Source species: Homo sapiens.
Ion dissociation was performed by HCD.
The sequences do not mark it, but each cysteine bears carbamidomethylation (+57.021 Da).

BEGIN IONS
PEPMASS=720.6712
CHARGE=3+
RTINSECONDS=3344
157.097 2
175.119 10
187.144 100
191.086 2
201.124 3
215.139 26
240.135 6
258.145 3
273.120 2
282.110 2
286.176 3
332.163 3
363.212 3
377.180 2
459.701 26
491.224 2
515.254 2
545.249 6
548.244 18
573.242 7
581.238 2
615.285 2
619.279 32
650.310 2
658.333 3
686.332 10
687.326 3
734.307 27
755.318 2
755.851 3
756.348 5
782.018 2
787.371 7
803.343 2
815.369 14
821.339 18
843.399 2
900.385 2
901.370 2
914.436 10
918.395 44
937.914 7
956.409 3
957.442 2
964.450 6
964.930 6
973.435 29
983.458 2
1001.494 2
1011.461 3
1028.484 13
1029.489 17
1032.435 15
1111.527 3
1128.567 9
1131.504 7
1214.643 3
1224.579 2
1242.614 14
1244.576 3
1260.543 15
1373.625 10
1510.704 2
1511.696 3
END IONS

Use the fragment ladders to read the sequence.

At charge 3+, a precursor m/z of 720.6712 gives a neutral mass of 2158.992 Da.

y series, C-terminal end first, starting from the mass of water plus a proton (19.018):
y1 175.119: +156.101 = R
y3 377.180: +202.061 = a gap that may be A + M, or D + S (this step gives no order)
y4 491.224: +114.044 = N
y5 548.244: +57.020 = G
y6 619.279: +71.035 = A
y7 734.307: +115.028 = D
y8 821.339: +87.032 = S
y9 918.395: +97.056 = P
y10 1032.435: +114.040 = N
y11 1131.504: +99.069 = V
y12 1260.543: +129.039 = E
y13 1373.625: +113.082 = L/I
y14 1510.704: +137.079 = H
From the final y ion to the whole peptide (MH+): 649.30 = a gap (residues unknown)

b series, N-terminal end first, starting from the mass of a proton (1.007):
b2 215.139: +214.132 = a gap that may be L/I + T (this step gives no order)
b3 286.176: +71.037 = A
b? 650.310: +364.134 = a gap (residues unknown)
b? 787.371: +137.061 = H
b? 1029.489: +242.118 = a gap that may be E + L/I, or K + N, or N + Q (this step gives no order)
b? 1128.567: +99.078 = V
b? 1242.614: +114.047 = N

What the steps support is [gap 214.132]A[gap 364.134]HLEVNPSDAGN[gap 202.061]R; they leave the rest open. Any L could be I.

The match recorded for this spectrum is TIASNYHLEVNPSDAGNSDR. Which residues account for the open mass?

214.132 Da is TI, whose residues add up to 214.132.
364.134 Da is SNY, whose residues add up to 364.138.
202.061 Da is SD, whose residues add up to 202.059.
Whole peptide: calculated 2158.988 Da, measured 2158.992.

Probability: 0.99
Ions assigned: 187.144 [a2] | 918.395 [y9] | 619.279 [y6] | 973.435 [y18^2] | 734.307 [y7] | 215.139 [b2] | 459.701 [y9^2] | 821.339 [y8] | 548.244 [y5] | 1029.489 [b9] | 1032.435 [y10] | 1260.543 [y12] | 1242.614 [b11] | 1373.625 [y13] | 175.119 [y1] | 1128.567 [b10] | 1131.504 [y11] | 787.371 [b7] | 937.914 [y17^2] | 964.930 [y18-17^2] | 756.348 [y14^2+i] | 755.851 [y14^2] | 687.326 [y13^2] | 286.176 [b3] | 1111.527 [b10-17] | 1511.696 [y14+i] | 901.370 [y9-17] | 515.254 [b9^2] | 1510.704 [y14] | 900.385 [y9-18] | 273.120 [y2-17] | 491.224 [y4] | 377.180 [y3] | 650.310 [b6]